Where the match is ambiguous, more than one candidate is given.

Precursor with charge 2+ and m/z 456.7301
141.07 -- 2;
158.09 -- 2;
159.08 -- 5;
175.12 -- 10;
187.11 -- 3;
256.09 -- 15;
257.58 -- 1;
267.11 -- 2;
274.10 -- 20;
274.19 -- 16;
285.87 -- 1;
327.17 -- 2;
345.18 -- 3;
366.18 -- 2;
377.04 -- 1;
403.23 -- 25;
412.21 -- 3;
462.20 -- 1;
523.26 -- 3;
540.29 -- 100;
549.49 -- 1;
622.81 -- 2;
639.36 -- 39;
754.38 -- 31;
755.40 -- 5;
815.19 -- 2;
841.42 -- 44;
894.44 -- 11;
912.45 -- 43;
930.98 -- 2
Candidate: ASDVHEVR, high, 99%
Formula: C37H61N13O14; Theoretical neutral mass: 911.4461 Da; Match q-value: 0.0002; Protein: Pyruvate kinase PKM (PKM, P14618); Taxon: Homo sapiens; Measured neutral mass: 911.446 Da; Order not shown by the fragments: none
Ion assignments:
175.12 y1
274.19 y2
403.23 y3
540.29 y4
639.36 y5
754.38 y6
841.42 y7
159.08 b2
274.10 b3
158.09 y1-NH3
523.26 y4-NH3
412.21 y7-H2O^2
141.07 b2-H2O
256.09 b3-H2O
912.45 parent
267.11 int. HE

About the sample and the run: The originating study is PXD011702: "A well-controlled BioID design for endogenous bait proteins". The sample originates from Homo sapiens. Experimental condition: strain: HCT116; material: cells; treatment: doxorubicin and biotin; dose: doxorubicin 1 µM; biotin 50 µM; time: 24 h; medium: McCoy's 5A with dialyzed FBS; extract: streptavidin enrichment of biotinylated proteins. Digestion protease: trypsin. Mass spectrometer: Q Exactive. These are deconvoluted peaks, so an ion of higher charge, the precursor included, can appear at its 1+ m/z.